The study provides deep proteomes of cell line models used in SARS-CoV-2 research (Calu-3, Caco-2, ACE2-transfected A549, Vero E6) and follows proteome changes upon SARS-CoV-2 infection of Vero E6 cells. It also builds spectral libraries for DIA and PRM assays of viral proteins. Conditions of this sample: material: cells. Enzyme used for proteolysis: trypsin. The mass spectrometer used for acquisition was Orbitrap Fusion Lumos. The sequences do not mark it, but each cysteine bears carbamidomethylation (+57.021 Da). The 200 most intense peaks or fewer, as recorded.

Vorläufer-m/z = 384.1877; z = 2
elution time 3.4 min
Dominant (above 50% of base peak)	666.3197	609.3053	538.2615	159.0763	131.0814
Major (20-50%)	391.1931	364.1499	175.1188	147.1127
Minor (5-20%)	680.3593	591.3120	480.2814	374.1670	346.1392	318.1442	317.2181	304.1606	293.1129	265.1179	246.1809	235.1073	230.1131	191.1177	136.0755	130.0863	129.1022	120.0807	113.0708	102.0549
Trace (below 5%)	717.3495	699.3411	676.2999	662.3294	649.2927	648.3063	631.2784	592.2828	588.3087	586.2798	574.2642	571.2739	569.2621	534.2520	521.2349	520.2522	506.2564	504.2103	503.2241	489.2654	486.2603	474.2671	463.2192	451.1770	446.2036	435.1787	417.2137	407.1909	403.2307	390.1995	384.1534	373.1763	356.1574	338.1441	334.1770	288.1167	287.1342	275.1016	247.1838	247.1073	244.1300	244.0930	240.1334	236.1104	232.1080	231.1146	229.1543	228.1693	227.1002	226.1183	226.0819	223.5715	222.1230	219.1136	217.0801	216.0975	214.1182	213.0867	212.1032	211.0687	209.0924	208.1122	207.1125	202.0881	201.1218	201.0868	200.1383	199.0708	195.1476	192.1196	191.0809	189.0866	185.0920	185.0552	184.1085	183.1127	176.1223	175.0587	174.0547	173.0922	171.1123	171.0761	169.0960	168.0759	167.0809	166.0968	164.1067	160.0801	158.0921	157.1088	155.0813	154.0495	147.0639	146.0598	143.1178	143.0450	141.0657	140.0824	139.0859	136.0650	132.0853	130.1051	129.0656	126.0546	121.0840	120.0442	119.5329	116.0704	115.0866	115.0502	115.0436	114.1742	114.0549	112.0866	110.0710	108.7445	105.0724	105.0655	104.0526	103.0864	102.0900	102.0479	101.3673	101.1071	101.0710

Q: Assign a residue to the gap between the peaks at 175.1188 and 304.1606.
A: Gap 129.0418: glutamate (E), residue mass 129.0426.

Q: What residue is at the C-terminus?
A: Arginine, R.

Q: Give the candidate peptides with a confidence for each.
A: TGAFSER
Match probability: 99%

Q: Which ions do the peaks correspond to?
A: 175.1188: y1; 304.1606: y2; 391.1931: y3; 538.2615: y4; 666.3197: y6; 159.0763: b2; 230.1131: b3; 157.1088: y1-H2O; 158.0921: y1-NH3; 287.1342: y2-NH3; 374.1670: y3-NH3; 520.2522: y4-H2O; 521.2349: y4-NH3; 648.3063: y6-H2O; 649.2927: y6-NH3; 141.0657: b2-H2O; 212.1032: b3-H2O; 446.2036: b5-H2O; 131.0814: a2; 101.0710: internal-GA-CO; 129.0656: internal-GA; 189.0866: internal-SE-CO; 191.1177: internal-AF-CO; 199.0708: internal-SE-H2O; 207.1125: internal-FS-CO; 217.0801: internal-SE; 219.1136: internal-AF; 235.1073: internal-FS; 346.1392: internal-FSE-H2O; 364.1499: internal-FSE; 102.0549: imm(E); 112.0866: imm(R-NH3); 120.0807: imm(F); 121.0840: imm(F) isotope; 132.0853: a2 isotope; 160.0801: b2 isotope; 176.1223: y1 isotope; 192.1196: internal-AF-CO isotope; 231.1146: b3 isotope; 236.1104: internal-FS isotope